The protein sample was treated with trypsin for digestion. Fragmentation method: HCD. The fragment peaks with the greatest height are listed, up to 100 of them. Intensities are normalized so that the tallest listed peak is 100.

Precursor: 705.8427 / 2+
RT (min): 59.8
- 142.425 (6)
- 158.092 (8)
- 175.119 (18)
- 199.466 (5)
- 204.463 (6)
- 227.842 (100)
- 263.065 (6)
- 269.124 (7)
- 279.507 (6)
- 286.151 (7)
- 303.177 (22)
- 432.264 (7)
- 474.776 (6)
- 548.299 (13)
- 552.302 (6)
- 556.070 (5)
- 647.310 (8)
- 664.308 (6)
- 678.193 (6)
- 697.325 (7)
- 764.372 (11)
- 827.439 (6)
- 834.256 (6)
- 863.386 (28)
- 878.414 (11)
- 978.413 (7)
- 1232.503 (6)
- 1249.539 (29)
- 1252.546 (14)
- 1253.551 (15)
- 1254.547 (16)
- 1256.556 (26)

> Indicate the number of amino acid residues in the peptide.
A total of 9 residues.

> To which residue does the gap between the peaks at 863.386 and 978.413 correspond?
The peaks are 115.027 apart, matching aspartate (D) with residue mass 115.027.

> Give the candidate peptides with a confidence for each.
* (+304.21)-QDSENTEQR (0.99)

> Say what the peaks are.
863.386  y7+
303.177  y2+
175.119  y1+
548.299  b2+
878.414  b5+
764.372  b4+
158.092  y1-NH3+
647.310  y5+
286.151  y2-NH3+
697.325  precursor-NH3++
978.413  y8+

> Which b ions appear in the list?
b2, b4 and b5.

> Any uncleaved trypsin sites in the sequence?
Zero missed sites.